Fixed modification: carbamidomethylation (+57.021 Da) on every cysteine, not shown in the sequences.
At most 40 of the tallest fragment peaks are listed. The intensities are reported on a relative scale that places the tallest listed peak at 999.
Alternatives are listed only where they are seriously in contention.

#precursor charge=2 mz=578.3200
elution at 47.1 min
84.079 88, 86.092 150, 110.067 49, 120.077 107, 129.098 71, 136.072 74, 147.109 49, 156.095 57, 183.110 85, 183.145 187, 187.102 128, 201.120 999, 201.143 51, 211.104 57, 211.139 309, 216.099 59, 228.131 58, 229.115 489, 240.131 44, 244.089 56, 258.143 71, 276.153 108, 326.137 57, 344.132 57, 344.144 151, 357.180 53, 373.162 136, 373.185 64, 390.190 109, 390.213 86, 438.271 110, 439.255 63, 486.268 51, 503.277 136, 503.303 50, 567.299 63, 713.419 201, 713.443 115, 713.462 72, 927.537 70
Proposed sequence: DLDVPLLNEK, near certain
PTMs: none
Molecular formula: C51H86N12O18
Calculated mass: 1154.6183 Da
Mass error: +6.2 ppm
Share of listed intensity explained: 73%
Bond coverage: 7 of 9
Observed mass: 1154.625 Da
Order not fixed by the main ion series: D1-L2, P5-L6
Peak identities: 84.08 imm K-NH3, 129.10 y1-H2O, 147.11 y1, 183.15 int(PL-CO), 201.12 a2, 211.10 b2-H2O, 211.14 int(PL), 216.10 int(NE-CO), 228.13 int(LN), 229.12 b2, 244.09 int(NE), 258.14 y2-H2O, 276.15 y2, 326.14 b3-H2O, 344.14 b3, 373.16 y3-NH3, 390.19 y3, 438.27 int(PLLN), 486.27 y4-NH3, 503.28 y4, 713.42 y6, 927.54 y8

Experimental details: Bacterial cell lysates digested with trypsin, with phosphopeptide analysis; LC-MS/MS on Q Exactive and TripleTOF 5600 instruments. Conditions of this sample: organism: Helicobacter pylori. The protease used was trypsin.